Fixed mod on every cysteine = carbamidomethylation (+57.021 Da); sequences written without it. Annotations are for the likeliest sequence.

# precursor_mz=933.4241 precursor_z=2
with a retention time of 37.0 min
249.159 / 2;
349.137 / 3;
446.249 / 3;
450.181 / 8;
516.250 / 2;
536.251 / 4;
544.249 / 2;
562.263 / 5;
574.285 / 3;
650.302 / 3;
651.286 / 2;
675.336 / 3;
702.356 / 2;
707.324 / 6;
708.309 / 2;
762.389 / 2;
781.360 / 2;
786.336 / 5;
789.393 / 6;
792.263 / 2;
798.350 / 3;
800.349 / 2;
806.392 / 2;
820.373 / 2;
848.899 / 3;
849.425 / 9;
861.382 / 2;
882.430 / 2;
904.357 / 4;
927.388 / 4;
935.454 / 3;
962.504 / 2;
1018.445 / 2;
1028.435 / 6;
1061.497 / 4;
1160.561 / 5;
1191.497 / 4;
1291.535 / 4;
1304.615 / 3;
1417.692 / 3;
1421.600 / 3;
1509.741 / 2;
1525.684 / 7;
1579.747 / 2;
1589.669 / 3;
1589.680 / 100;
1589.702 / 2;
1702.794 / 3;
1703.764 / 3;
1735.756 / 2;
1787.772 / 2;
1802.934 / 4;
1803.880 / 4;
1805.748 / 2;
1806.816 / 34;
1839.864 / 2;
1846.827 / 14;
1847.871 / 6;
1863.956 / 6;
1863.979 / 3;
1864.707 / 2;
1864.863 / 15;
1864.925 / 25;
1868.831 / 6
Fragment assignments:
* 249.159 = a2
* 536.251 = y4
* 574.285 = b5
* 651.286 = y5
* 675.336 = b6
* 786.336 = y13-H2O(2+)
* 798.350 = y6
* 820.373 = b7-H2O
* 927.388 = y7
* 1028.435 = y8
* 1191.497 = y9
* 1421.600 = y11
* 1525.684 = y13-CH4SO
* 1589.680 = y13
* 1702.794 = y14
Hits:
* YLPAETYTEFDNQM(ox)K (prob. 0.99)
Modifications: oxidation on M14
Formula: C83H120N18O29S
Calculated mass: 1864.8189 Da
Precursor error: +7.9 ppm
Share of listed intensity explained: 39%
Cleavages seen: 10 of 14
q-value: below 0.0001

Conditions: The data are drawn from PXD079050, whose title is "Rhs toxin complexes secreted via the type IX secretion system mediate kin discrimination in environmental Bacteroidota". The sample was sourced from Chryseobacterium nematophagum. Recorded for this sample: material: culture supernatant (secreted proteins); time: overnight culture; extract: TCA precipitation. The enzyme used for digestion was trypsin. Instrument | timsTOF HT.